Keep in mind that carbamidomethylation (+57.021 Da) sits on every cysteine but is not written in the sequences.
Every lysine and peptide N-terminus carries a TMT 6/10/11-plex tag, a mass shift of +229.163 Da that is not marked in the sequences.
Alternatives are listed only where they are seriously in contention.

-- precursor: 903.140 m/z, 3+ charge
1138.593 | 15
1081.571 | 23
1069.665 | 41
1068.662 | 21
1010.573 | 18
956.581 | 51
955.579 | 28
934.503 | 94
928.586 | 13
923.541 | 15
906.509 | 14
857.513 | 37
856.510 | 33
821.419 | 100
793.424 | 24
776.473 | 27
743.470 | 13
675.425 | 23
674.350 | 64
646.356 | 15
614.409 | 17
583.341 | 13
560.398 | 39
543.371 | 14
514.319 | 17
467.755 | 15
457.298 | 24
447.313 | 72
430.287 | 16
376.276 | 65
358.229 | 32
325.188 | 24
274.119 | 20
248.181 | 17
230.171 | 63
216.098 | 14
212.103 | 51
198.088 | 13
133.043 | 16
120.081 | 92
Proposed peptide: QVGCFLFGCAISQSFTDIAK
Posterior probability: 0.99
Molecular formula: C116[13C]8H193N27[15N]2O34S2
Theoretical neutral mass: 2706.3915 Da
Intensity explained: 70%
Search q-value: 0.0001
Species: Mus musculus
Precursor neutral mass: 2706.398 Da
Matched peaks:
- 821.419: b5
- 934.503: b6
- 120.081: imm. F
- 447.313: y2
- 376.276: y1
- 674.350: b4
- 230.171: whole tag
- 560.398: y3
- 358.229: b1
- 776.473: y5
- 793.424: a5
- 457.298: b2
- 675.425: y4
- 1081.571: b7
- 1010.573: y7
- 514.319: b3
- 133.043: imm. C(cam)
- 430.287: y2-NH3
- 923.541: y6
- 646.356: a4
- 1138.593: b8
- 906.509: y6-NH3
- 216.098: SQ internal
- 543.371: y3-NH3
- 198.088: SQ-H2O internal

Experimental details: Source organism: Mus musculus. Sample conditions: material: spinal cord, Triton X-100 insoluble fraction; extract: 0.5% Triton X-100 insoluble fraction. Protease: trypsin. Which instrument? Orbitrap Fusion Lumos.